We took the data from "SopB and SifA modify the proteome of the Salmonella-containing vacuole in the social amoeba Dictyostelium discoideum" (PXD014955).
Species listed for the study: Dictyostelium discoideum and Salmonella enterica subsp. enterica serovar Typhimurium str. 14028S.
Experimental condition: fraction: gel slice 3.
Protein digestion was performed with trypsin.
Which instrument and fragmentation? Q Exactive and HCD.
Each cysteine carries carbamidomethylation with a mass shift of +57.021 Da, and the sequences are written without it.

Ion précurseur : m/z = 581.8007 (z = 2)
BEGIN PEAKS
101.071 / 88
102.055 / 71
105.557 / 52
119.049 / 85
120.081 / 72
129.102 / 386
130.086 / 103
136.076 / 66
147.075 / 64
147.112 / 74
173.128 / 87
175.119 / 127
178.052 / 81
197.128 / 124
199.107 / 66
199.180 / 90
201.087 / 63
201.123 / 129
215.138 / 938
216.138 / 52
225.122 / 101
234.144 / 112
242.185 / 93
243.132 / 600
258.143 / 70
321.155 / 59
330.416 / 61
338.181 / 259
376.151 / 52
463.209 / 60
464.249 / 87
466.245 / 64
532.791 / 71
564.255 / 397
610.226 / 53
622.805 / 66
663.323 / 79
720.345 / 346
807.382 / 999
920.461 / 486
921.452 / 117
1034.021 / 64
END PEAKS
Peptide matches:
1) EIISGVTNDSK, probability 99%
PTMs: none | Precursor mass error: -0.8 ppm | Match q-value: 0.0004 | Organism: Dictyostelium discoideum | Measured neutral mass: 1161.587 Da
Peak labels: a1 = 102.055, y1-H2O = 129.102, y1-NH3 = 130.086, y1 = 147.112, internal IS-CO = 173.128, internal IS = 201.123, a2 = 215.138, y2-H2O = 216.138, b2-H2O = 225.122, y2 = 234.144, b2 = 243.132, internal ISG = 258.143, y4 = 463.209, y5 = 564.255, y6 = 663.323, y7 = 720.345, y8 = 807.382, y9 = 920.461